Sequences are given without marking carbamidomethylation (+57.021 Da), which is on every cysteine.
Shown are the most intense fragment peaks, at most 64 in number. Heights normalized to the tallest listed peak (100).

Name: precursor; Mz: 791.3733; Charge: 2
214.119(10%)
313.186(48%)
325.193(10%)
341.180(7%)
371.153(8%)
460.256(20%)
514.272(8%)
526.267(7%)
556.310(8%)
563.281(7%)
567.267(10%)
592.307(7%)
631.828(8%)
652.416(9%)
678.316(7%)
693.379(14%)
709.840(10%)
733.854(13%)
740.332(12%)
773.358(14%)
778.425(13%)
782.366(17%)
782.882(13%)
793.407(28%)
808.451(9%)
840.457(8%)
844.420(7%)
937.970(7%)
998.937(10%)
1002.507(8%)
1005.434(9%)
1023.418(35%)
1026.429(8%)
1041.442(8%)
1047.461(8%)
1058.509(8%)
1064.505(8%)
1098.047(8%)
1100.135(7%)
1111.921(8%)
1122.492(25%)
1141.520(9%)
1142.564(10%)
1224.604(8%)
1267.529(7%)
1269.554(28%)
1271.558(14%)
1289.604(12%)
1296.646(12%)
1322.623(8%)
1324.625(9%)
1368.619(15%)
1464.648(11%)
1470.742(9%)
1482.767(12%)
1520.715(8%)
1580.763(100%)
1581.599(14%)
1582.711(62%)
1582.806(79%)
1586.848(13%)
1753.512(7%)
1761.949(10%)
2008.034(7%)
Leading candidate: NVVFVDM[+15.9949]GHSAYQV
Reliability: favoured
Measured neutral mass: 1580.732 Da
Matched peaks: b2 214.119, b3 313.186, b4 460.256, y5 567.267, precursor-H2O^2 782.366, y9 1023.418, y10 1122.492, y11 1269.554, y12 1368.619, b13 1464.648

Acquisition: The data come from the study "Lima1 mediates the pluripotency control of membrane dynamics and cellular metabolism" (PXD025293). Taxon: Mus musculus. Proteins were proteolysed with trypsin. Measurements were performed with timsTOF Pro as the instrument. The software merged each recognised isotope cluster into one peak at charge 1.